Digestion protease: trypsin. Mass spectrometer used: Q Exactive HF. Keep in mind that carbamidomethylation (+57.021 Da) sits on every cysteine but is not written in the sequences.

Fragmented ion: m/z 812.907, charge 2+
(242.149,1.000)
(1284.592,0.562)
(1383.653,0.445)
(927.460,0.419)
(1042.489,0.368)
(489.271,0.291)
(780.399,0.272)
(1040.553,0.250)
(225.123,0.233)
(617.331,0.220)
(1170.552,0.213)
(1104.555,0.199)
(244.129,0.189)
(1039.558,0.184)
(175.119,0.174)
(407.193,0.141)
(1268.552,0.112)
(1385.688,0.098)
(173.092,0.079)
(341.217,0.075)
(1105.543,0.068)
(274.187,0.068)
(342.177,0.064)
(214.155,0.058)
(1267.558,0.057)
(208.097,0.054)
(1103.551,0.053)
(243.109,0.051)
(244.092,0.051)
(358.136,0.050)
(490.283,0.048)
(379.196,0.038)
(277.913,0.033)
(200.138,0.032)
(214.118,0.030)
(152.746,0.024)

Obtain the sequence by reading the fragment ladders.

The precursor, m/z 812.907 with charge state 2+, has neutral mass 1623.799 Da.

Beginning at water plus a proton (19.018), read the y ions from the C-terminus:
y1 175.119: +156.101 = R
y2 274.187: +99.068 = V
y4 489.271: +215.084 = a mass that would fit N + T, or Q + S
y5 617.331: +128.060 = Q
y6 780.399: +163.068 = Y
y7 927.460: +147.061 = F
y8 1042.489: +115.029 = D
y9 1170.552: +128.063 = Q
y10 1284.592: +114.040 = N
y11 1383.653: +99.061 = V
MH+ minus the last y ion: 241.15 = a mass that would fit L/I + Q

b fragments, read from the N-terminus, starting with one proton (1.007):
b2 242.149: +241.142 = a mass that would fit L/I + Q
b3 341.217: +99.068 = V

These steps get as far as [gap 241.142]VNQDFYQ[gap 215.084]VR, leaving the gaps open.

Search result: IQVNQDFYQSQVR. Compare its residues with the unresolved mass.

241.142: IQ, 241.143 by calculation
215.084: SQ, 215.091 by calculation
Whole peptide: calculated 1623.801 Da, measured 1623.799.

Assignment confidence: confident
Ions assigned: 175.119 (y1+); 214.118 (int. VN); 214.155 (a2+); 225.123 (b2-NH3+); 242.149 (b2+); 243.109 (int. NQ); 244.092 (int. QD); 274.187 (y2+); 341.217 (b3+); 342.177 (int. QVN); 358.136 (int. NQD); 489.271 (y4+); 617.331 (y5+); 780.399 (y6+); 927.460 (y7+); 1042.489 (y8+); 1170.552 (y9+); 1267.558 (y10-NH3+); 1284.592 (y10+); 1383.653 (y11+)